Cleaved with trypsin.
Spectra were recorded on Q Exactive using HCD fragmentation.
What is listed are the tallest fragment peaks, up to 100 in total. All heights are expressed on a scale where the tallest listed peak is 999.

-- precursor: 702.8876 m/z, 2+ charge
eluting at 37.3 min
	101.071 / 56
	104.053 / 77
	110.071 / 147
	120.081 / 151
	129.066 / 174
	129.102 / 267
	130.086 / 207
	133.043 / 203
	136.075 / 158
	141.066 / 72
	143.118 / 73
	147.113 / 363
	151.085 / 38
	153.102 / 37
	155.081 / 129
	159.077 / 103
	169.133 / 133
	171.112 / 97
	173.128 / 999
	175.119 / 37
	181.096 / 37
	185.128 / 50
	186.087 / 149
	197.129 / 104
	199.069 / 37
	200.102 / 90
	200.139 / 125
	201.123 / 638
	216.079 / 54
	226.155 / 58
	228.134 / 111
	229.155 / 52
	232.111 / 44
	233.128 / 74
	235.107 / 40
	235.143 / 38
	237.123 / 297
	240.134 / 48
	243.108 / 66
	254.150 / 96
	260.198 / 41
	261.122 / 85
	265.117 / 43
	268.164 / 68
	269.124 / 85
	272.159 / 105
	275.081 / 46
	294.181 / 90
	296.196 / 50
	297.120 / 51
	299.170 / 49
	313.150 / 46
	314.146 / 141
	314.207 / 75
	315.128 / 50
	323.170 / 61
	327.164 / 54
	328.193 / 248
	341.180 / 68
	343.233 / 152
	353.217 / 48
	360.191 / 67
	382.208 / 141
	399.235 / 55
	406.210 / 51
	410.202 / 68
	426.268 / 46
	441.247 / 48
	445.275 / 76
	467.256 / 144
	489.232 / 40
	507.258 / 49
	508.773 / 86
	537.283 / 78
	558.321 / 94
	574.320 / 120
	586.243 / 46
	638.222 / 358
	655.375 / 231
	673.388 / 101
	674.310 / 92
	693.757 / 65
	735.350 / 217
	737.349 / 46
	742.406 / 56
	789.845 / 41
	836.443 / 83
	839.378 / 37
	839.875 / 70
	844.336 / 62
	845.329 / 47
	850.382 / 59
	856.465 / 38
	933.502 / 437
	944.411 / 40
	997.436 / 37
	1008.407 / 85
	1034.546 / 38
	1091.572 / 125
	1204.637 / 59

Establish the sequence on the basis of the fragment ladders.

The 2+ precursor ion, m/z 702.8876, has neutral mass 1403.761 Da.

Stepping through the y ions from the C-terminus, beginning from water plus a proton (19.018):
y1 147.113: +128.095 = K
y2 260.198: +113.085 = L/I
y4 445.275: +185.077 = tentatively A + N, or G + Q, order unknown
y5 574.320: +129.045 = E
y6 673.388: +99.068 = V
y7 836.443: +163.055 = Y
y8 933.502: +97.059 = P
y9 1034.546: +101.044 = T
y10 1091.572: +57.026 = G
Gap from the last y ion to MH+: 313.20 = an unassigned stretch

The b ladder begins at 1.007 (a proton) and is read from the N-terminus:
b2 201.123: +200.116 = tentatively L/I + S, or T + V, order unknown
b3 314.207: +113.084 = L/I

The steps fix (200.116 Da)LGTPYVE(185.077 Da)LK, where a mass stands for residues that they leave open. Any L could be I.

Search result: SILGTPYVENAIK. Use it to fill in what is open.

- SI: calculated 200.116, observed 200.116
- NA: calculated 185.080, observed 185.077
Whole peptide: calculated 1403.766 Da, measured 1403.761.

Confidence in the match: high
Interpreted peaks: a_2 (173.128); b_2 (201.123); y_8 (933.502); y_1 (147.113); y_1-H2O (129.102); y_6-H2O 2+ (328.193); y_6-H2O (655.375); y_1-NH3 (130.086); Y immonium (136.075); y_8 2+ (467.256); y_10 (1091.572); y_5 (574.320); int(LGT) (272.159); y_6 (673.388); int(LGT-H2O) (254.150); int(PYVENA) (674.310); y_9-H2O 2+ (508.773); y_7 (836.443); y_10-H2O 2+ (537.283); y_4 (445.275); b_3 (314.207); int(PYV) (360.191); int(ENA-H2O) (297.120); int(ENA) (315.128); b_3-H2O (296.196); int(NAI) (299.170); b_4-H2O (353.217); y_2 (260.198); int(PYVE) (489.232); y_9 (1034.546)